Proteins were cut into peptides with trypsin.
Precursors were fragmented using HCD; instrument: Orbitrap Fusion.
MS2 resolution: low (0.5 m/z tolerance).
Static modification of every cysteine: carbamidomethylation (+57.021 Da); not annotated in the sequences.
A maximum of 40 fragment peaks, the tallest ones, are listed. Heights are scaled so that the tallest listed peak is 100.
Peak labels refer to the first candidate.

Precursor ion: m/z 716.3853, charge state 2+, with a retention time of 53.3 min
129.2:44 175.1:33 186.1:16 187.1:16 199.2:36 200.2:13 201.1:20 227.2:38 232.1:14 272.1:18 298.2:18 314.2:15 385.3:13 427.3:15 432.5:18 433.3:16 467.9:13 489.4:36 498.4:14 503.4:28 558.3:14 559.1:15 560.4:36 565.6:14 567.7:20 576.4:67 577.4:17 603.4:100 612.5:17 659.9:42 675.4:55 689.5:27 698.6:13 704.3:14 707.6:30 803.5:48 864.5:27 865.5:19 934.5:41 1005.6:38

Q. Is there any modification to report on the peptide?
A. None.

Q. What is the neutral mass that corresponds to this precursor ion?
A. Computed: 1430.756 Da. Method: (m/z − 1.00728) × 2.

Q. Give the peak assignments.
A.
603.4: y11++
675.4: y6
803.5: y7
659.9: y12++
934.5: y8
1005.6: y9
227.2: b2
199.2: a2
560.4: y5
175.1: y1
707.6: p-H2O++
503.4: y9++
298.2: b3
427.3: b4
498.4: b5
232.1: y2
467.9: y8++

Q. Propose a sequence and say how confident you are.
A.
  LLAEAMKDTLNGR - firm

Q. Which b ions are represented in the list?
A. b2, b3, b4 and b5.

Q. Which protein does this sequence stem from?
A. Ferrochelatase (hemH, A0A7Y7QYL9, Sphingomonas sanguinis), residues 227 to 239.

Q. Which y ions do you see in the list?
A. y1, y2, y5, y6, y7, y8, y9, y11 and y12.